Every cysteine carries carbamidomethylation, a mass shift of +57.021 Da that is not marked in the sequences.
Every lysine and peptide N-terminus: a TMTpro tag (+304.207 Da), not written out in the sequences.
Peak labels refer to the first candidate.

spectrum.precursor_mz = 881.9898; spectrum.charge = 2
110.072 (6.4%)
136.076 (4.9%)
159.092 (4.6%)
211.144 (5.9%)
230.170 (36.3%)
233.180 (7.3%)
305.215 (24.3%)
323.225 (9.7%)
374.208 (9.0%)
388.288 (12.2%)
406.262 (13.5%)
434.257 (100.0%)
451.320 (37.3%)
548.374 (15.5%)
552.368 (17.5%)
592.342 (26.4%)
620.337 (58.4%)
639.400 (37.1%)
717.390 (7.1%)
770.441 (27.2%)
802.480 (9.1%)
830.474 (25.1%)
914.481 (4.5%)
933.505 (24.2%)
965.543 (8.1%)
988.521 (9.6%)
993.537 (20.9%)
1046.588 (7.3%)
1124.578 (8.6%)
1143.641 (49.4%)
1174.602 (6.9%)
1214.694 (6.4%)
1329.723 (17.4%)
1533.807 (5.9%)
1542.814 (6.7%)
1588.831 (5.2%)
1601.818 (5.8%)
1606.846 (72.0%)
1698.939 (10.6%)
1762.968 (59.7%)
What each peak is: 451.320 -> y_1, 552.368 -> y_2, 639.400 -> y_3, 770.441 -> y_4, 933.505 -> y_5, 1046.588 -> y_6, 1143.641 -> y_7, 1329.723 -> y_8, 434.257 -> b_1, 620.337 -> b_2, 717.390 -> b_3, 830.474 -> b_4, 993.537 -> b_5, 1124.578 -> b_6, 406.262 -> a_1, 592.342 -> a_2, 802.480 -> a_4, 965.543 -> a_5, 1762.968 -> prec, 211.144 -> internal-PL, 374.208 -> internal-PLY, 136.076 -> immonium Y, 159.092 -> immonium W, 305.215 -> tag ion
Sequence: EWPLYMSTK (prob. 0.99)
Modifications: only the fixed ones
Chemical formula: C70[13C]14H129N13[15N]4O21S
Calculated mass: 1761.9621 Da
Mass error: +1.7 ppm
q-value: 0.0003
Source protein: Isocitrate dehydrogenase [NADP] (IDH1, A0A9F2QTM8)
Protein positions: 204-212
Protein's organism: Python bivittatus
Neutral mass: 1761.965 Da

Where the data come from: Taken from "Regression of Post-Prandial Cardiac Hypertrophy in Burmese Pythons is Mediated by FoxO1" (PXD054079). Organism(s): Python bivittatus. Sample details: material: heart ventricle tissue; mixed: pooled feeding timepoints (TMT multiplex). Digestion of the proteins employed trypsin. Spectrometer: Q Exactive HF-X. These are deconvoluted peaks, so an ion of higher charge, the precursor included, can appear at its 1+ m/z.